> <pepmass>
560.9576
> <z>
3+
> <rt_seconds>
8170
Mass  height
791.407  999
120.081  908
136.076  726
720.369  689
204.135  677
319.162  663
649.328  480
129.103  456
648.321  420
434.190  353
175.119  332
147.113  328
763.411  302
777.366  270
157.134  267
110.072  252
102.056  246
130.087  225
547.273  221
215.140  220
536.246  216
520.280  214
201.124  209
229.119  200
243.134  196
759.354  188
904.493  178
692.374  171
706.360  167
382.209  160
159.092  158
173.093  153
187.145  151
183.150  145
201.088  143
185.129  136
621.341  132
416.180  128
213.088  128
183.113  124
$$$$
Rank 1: DRTYLAALETLDN[Deamidated]GK [0.99]
Modified residues: deamidation on N13
Chemical formula: C72H117N19O27
Error: +8.5 ppm
Matched intensity: 77%
Taxon: Homo sapiens
Stretches of unproven order: D1-Y4
Assigned peaks:
mz,ion
102.06,Imm-E
129.10,y1-H2O+
130.09,y1-NH3+
136.08,Imm-Y
147.11,y1+
157.13,int LA-CO
185.13,int LA
187.15,int TL-CO
201.12,int LD-CO
204.14,y2+
215.14,int TL
229.12,int LD
243.13,int LE
319.16,y3+
416.18,y4-H2O+
434.19,y4+
536.25,b4+
547.27,y5+
621.34,a5+
648.32,y6+
649.33,b5+
692.37,a6+
720.37,b6+
759.35,y7-H2O+
763.41,a7+
777.37,y7+
791.41,b7+
904.49,b8+

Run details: Species: Homo sapiens. Conditions of this sample: method: Q Exactive, LC-MS/MS. Proteins were cut into peptides with trypsin. Precursor fragmentation: HCD.